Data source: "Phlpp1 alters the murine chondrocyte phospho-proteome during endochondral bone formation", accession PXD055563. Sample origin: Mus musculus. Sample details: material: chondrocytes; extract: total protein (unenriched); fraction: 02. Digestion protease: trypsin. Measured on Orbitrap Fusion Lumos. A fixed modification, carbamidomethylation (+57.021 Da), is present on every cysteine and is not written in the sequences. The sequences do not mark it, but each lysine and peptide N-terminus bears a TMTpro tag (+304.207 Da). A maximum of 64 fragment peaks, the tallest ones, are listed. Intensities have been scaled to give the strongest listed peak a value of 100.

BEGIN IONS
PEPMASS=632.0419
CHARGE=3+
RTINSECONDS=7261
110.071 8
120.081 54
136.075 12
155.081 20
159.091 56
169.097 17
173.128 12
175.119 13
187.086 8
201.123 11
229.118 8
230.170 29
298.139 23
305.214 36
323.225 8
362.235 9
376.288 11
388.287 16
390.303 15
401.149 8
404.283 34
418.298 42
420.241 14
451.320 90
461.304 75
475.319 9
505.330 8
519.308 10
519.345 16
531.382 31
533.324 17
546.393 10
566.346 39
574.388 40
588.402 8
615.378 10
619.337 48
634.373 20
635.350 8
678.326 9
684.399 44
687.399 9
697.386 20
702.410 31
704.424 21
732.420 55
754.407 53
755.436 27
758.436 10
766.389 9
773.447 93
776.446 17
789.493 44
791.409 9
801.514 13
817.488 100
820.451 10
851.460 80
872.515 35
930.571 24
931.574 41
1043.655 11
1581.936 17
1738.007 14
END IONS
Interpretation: VGIGWLIPGMDK
Certainty: 99%
Chemical formula: C76[13C]14H146N16[15N]4O21S; Theoretical neutral mass: 1893.1043 Da; Precursor mass error: -0.2 ppm; Share of listed intensity explained: 43%; Backbone bonds with an ion: 10 of 11; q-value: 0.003; Protein: Peptidyl-prolyl cis-trans isomerase FKBP9 (Fkbp9, Q9Z247)
Ion assignments:
imm(W) 159.09
tag ion 305.21
a1 376.29
internal PGMD 401.15
b1 404.28
y1 451.32
b2 461.30
a3 546.39
y2 566.35
b3 574.39
y3 697.39
y4 754.41
a5 789.49
b5 817.49
y5 851.46
b6 930.57
b7 1043.66